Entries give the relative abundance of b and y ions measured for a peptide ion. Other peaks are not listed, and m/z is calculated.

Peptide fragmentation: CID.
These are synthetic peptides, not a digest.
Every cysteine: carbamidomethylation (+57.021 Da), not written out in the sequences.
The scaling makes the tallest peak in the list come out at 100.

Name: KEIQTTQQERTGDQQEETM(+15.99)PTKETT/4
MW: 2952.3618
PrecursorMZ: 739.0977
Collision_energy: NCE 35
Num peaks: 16
634.305 8 b16+++
676.351 16 y6
677.319 12 b17+++
711.001 8 b18+++
758.374 4 b13++
760.013 12 b19+++
822.403 4 b14++
826.047 8 b21+++
868.745 20 b22+++
886.432 8 b15++
911.759 96 b23+++
945.442 100 b24+++
950.953 8 b16++
1015.475 12 b17++
1065.999 4 b18++
1139.516 12 b19++

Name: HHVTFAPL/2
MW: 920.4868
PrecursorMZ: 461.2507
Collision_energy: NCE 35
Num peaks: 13
229.155 81 y2
275.125 1 b2
300.192 9 y3
347.177 7 b6++
374.194 3 b3
392.721 4 y7++
395.703 49 b7++
447.260 2 y4
475.241 2 b4
548.308 2 y5
622.310 9 b5
693.347 100 b6
790.399 4 b7

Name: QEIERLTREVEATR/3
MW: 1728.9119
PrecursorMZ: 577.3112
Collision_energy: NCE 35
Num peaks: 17
175.119 25 y1
347.204 88 y3
371.193 25 b3
430.733 12 y7++
476.246 50 y4
481.257 38 y8++
500.235 38 b4
513.788 50 b8++
537.799 75 y9++
615.849 100 y10++
627.844 25 b10++
692.365 100 b11++
704.357 63 y6
727.884 88 b12++
736.913 25 y12++
769.420 88 b6
778.407 100 b13++

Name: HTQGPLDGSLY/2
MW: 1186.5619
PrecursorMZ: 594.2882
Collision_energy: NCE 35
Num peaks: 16
182.081 22 y1
295.165 37 y2
367.172 7 b3
403.693 4 b8++
424.194 11 b4
439.219 19 y4
447.209 26 b9++
503.751 96 b10++
554.246 33 y5
634.331 48 b6
749.358 37 b7
764.383 7 y7
806.379 11 b8
821.404 7 y8
893.411 85 b9
1006.495 100 b10

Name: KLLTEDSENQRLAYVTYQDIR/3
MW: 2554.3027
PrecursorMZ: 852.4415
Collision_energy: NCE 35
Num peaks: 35
288.203 25 y2
355.270 2 b3
456.318 1 b4
531.289 1 y4
585.361 2 b5
657.836 2 b11++
694.352 3 y5
699.380 2 y11++
700.388 10 b6
714.378 3 b12++
749.897 9 b13++
763.410 3 y12++
787.420 2 b7
795.400 10 y6
820.431 19 y13++
831.428 9 b14++
880.963 12 b15++
884.952 2 y14++
894.468 6 y7
916.462 3 b8
928.469 41 y15++
931.486 6 b16++
985.982 21 y16++
1013.018 2 b17++
1050.503 18 y17++
1057.531 7 y8
1077.047 3 b18++
1101.027 52 y18++
1128.568 4 y9
1134.561 100 b19++
1157.569 74 y19++
1158.564 27 b10
1214.111 46 y20++
1241.652 2 y10
1498.786 2 b13

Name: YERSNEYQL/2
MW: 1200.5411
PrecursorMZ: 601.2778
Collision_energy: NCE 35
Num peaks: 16
260.160 9 y2
293.113 5 b2
325.648 1 b5++
390.170 1 b6++
423.224 9 y3
449.214 6 b3
455.225 3 y7++
471.701 9 b7++
536.246 100 b4
552.266 4 y4
650.289 3 b5
753.341 1 y6
779.332 16 b6
909.442 5 y7
942.395 26 b7
1070.454 5 b8

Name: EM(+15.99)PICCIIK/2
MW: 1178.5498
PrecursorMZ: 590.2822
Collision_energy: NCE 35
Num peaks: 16
260.197 5 y2
277.085 11 b2
347.175 1 y5++
373.281 4 y3
452.243 100 y7++
487.222 5 b4
525.761 3 y8++
533.312 23 y4
647.253 2 b5
693.342 60 y5
806.426 3 y6
807.283 3 b6
903.479 65 y7
920.367 1 b7
1033.452 6 b8
1050.514 3 y8